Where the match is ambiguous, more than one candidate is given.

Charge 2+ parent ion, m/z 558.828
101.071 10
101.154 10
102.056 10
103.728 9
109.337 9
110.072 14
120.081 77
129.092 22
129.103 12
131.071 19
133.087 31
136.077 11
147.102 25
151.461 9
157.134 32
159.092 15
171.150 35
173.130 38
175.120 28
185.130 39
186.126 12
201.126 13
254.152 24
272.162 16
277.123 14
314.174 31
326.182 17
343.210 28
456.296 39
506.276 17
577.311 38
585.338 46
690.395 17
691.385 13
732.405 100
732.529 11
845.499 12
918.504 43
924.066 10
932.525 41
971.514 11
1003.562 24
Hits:
* LASIFELPAR [firm]
Formula: C52H85N13O14
Explained intensity: 57%
Backbone bonds with an ion: 8 of 9
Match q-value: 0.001
Taxon: Saccharomyces cerevisiae
Observed mass: 1115.641 Da
Termini: one end was not made by the enzyme
Peak assignments: immonium E = 102.056, immonium F = 120.081, a2 = 157.134, SI-CO internal = 173.130, y1 = 175.120, b2 = 185.130, SI internal = 201.126, b3-H2O = 254.152, b3 = 272.162, y3-NH3 = 326.182, y3 = 343.210, y4 = 456.296, y5 = 585.338, y6 = 732.405, y7 = 845.499, y8 = 932.525, y9 = 1003.562

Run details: Material from Saccharomyces cerevisiae was analysed. The study screens AMPylated (and phosphorylated) proteins in yeast mitochondria from wild-type cells and cells lacking the SelO-family AMPylase Fmp40. Percoll-purified mitochondria from both strains were analysed label-free, alongside Trx3-myc pull-downs from both backgrounds. A role for Atp16 serine 29 modification in ATP synthase coupling was then tested with point mutants. Percoll-gradient purified mitochondria from YPGlyA-grown cells, guanidine lysis, acetone precipitation, tryptic digestion; Evosep One with Orbitrap Exploris 480, DDA positive mode; searches include phosphoadenosine (HKSTY) and phosphorylation variable modifications. Recorded for this sample: material: mitochondria; genotype: wild type; method: Orbitrap Exploris 480, DDA positive mode. Protein digestion was performed with trypsin. The experiment used HCD for fragmentation.